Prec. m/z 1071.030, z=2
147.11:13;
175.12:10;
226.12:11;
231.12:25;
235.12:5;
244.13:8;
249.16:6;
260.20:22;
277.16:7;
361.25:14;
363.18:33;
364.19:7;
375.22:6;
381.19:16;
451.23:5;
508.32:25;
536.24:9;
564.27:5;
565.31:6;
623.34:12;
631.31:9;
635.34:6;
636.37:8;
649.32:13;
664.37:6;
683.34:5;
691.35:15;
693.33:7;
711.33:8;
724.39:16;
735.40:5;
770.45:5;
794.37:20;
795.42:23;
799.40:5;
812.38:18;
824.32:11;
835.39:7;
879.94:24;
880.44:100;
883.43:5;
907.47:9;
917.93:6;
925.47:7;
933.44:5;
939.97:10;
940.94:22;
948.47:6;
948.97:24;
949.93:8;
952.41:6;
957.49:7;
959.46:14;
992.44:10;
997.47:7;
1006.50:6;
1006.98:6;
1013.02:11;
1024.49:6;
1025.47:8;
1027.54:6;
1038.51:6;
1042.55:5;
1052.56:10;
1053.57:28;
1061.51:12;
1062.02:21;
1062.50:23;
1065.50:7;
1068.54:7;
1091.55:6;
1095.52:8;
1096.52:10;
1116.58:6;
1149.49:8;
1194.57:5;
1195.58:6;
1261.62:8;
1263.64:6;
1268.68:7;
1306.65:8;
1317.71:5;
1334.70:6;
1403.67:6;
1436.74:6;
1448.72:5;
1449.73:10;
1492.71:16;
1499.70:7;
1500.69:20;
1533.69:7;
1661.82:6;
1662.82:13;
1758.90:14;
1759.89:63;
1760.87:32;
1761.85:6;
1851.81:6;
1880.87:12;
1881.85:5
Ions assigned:
  147.11 y1+
  536.24 y4+
  649.32 y5+
  835.39 y7+
  948.47 y8+
  1317.71 y11+
  824.32 b6+
  952.41 b7+
  1065.50 b8+
  1306.65 b10+
  1492.71 b12+
  933.44 b15++
  631.31 y5-H2O+
  1062.02 parent-H2O++
  1062.50 parent-NH3++
Interpretation: MREEYDKIQIADLMEEK
Confidence in the match: very likely, 90%
Mods: none
Chemical formula: C91H149N23O32S2
Matched intensity: 13%
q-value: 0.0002
Source protein: Gamma-interferon-inducible protein 16 (IFI16, Q16666)
Protein positions: 39-55
Species: Homo sapiens
Observed mass: 2140.045 Da
Residues the ladder does not order: M1-D6, A11-D12, M14-E15

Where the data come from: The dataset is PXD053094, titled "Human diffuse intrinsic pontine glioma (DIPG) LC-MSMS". The sample was taken from Homo sapiens. Conditions of this sample: material: anti-Flag immunoprecipitate from whole-cell lysate; extract: Flag affinity pull-down, SDS-PAGE gel bands. For digestion, trypsin was used. Setup: Q Exactive HF, HCD.